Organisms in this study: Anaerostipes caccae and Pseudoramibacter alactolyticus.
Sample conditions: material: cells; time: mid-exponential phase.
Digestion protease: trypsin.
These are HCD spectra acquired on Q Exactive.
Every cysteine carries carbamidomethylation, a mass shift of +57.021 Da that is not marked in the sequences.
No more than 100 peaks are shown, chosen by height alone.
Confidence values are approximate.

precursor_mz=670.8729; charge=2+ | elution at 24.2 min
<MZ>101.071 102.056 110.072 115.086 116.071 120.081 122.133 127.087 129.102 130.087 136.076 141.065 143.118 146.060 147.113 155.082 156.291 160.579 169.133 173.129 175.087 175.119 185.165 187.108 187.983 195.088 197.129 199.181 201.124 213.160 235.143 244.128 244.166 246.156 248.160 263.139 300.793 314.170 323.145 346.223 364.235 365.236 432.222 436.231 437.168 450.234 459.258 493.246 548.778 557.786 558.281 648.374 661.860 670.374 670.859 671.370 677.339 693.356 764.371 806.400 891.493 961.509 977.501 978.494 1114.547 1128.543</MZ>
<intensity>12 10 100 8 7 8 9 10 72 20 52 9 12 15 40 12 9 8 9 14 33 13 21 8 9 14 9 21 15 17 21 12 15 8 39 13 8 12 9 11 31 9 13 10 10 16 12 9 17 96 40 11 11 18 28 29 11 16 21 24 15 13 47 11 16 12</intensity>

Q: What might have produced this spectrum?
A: LLHGQVATAW[+15.9949]TK (confidence 90%)

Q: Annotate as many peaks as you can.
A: Q immonium 101.071, H immonium 110.072, y1-18 129.102, y1-17 130.087, y1 147.113, internal-HG 195.088, a2 199.181, internal-ATA 244.128, y2 248.160, internal-HGQ 323.145, b3-18 346.223, b3 364.235, b3 isotope 365.236, y3-18 432.222, internal-LHGQ 436.231, y3 450.234, y10-18^2+ 548.778, y10^2+ 557.786, b6 648.374, precursor-18^2+ 661.860, y6 693.356, b9 891.493, y9 977.501, y10 1114.547

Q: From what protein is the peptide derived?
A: PTS system mannose-specific EIIAB component (ANACAC_03618, B0MJ13, Anaerostipes caccae), residues 175 to 186.

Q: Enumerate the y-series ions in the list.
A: y1, y2, y3, y6, y9 and y10.

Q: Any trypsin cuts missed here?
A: Count: 0.

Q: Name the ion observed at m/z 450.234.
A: What appears at m/z 450.234 is y3, namely the last 3 residues (WTK), charge 1+.